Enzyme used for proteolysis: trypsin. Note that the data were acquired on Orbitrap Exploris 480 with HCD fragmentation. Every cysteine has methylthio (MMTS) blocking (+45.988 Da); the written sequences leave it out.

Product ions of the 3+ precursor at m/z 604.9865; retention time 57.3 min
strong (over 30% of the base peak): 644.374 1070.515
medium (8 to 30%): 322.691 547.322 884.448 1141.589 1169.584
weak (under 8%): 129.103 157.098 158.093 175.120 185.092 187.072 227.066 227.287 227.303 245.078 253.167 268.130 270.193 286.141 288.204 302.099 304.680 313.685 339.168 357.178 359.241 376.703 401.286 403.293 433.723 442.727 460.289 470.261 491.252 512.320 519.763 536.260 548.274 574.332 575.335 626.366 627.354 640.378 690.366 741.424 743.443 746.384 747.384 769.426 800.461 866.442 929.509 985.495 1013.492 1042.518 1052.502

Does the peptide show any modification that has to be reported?
No, none.

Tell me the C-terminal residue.
Arginine, R.

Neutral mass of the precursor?
Computed: 1811.938 Da. Method: (m/z − 1.00728) × 3.

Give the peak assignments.
y1 (175.120) | y2 (288.204) | y3 (359.241) | y4 (460.289) | y5 (547.322) | y6 (644.374) | y6^2 (322.691) | y7 (743.443) | y8 (800.461) | y9 (929.509) | b2 (270.193) | b4 (512.320) | b5 (640.378) | b6 (769.426) | b7 (884.448) | b7^2 (442.727) | b8 (1013.492) | b9 (1070.515) | b10 (1169.584) | y1-17 (158.093) | y6-18 (626.366) | y6-17 (627.354) | y6-18^2 (313.685) | b2-17 (253.167) | b6-17^2 (376.703) | b7-18 (866.442) | b7-18^2 (433.723) | b9-18 (1052.502) | a6 (741.424) | a8 (985.495) | a9 (1042.518) | a10 (1141.589) | internal-GV-28 (129.103) | internal-GV (157.098) | internal-PS (185.092) | internal-EG (187.072) | internal-ED-18 (227.066) | internal-ED (245.078) | internal-EGV-18 (268.130) | internal-EGV (286.141) | internal-DEG (302.099) | internal-PSTA (357.178) | internal-PSTAI (470.261)

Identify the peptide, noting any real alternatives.
IRLEQEDEGVPSTAIR
Probability correct: 99%
Other possibilities: none

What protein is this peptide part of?
Cyclin-dependent kinase A-1 (CDKA-1, P24100), residues 35 to 50; the same sequence is also encoded elsewhere (other genes: 1).

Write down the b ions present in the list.
b2, b4, b5, b6, b7, b8, b9 and b10.